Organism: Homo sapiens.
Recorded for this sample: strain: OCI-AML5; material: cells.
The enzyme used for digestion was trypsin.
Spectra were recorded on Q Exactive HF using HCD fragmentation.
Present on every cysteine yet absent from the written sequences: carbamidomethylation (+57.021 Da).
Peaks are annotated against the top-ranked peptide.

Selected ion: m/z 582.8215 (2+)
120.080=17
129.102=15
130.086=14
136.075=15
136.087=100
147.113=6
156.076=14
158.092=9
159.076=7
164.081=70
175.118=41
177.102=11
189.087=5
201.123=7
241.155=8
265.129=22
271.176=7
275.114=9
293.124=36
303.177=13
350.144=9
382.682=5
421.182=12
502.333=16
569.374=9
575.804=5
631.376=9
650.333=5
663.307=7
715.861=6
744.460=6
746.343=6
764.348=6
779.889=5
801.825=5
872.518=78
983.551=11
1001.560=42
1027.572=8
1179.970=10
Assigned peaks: a1 136.087, y1-NH3 158.092, b1 164.081, y1 175.118, a2 265.129, y2-NH3 271.176, b2-H2O 275.114, b2 293.124, b3 350.144, b7++ 382.682, b4 421.182, y4 502.333, y5 631.376, b6 663.307, y6 744.460, b7-H2O 746.343, b7 764.348, y8 872.518, y9-H2O 983.551, y9 1001.560
Shortlist:
1. (+26.02)-HEGALETLLR, probability 85%
Modifications: an acetaldehyde adduct on the N-terminus
Matched intensity: 73%
Bonds covered: 8 of 9
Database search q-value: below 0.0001
Taxon: Homo sapiens
Measured neutral mass: 1163.628 Da